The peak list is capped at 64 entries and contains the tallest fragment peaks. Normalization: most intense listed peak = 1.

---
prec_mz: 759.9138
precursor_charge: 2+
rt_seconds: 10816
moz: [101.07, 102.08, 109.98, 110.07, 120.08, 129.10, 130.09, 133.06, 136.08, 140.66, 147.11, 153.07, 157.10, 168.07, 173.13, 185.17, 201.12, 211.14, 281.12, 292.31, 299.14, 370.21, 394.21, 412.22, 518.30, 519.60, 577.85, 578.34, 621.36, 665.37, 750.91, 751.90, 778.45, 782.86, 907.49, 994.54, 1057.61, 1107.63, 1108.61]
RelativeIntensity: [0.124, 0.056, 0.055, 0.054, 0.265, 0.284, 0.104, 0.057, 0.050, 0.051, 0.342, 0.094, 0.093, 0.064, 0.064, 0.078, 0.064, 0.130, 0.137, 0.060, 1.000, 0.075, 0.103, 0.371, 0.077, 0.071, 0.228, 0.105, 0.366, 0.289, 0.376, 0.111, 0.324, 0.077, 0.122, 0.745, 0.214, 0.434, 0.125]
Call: (ac)-AGQLLSELFTNRK, tentative; (ac)-AGQLISELFTNRK, doubtful
Mass alone cannot separate the I and L versions.
Measured neutral mass: 1517.813 Da
Fragment ions (best match): Imm-Q at 101.07; Imm-F at 120.08; y(1)-H2O at 129.10; y(1)-NH3 at 130.09; y(1) at 147.11; b(2)-H2O at 153.07; int. LS-CO at 173.13; int. LS at 201.12; b(3)-H2O at 281.12; b(3) at 299.14; b(4)-H2O at 394.21; b(4) at 412.22; y(4) at 518.30; y(5) at 665.37; prec-H2O^2 at 750.91; y(6) at 778.45; y(7) at 907.49; y(8) at 994.54; y(9) at 1107.63

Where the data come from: Biological source: Homo sapiens. Sample conditions: method: Q Exactive, LC-MS/MS. Digestion protease: trypsin. Ion dissociation was performed by HCD.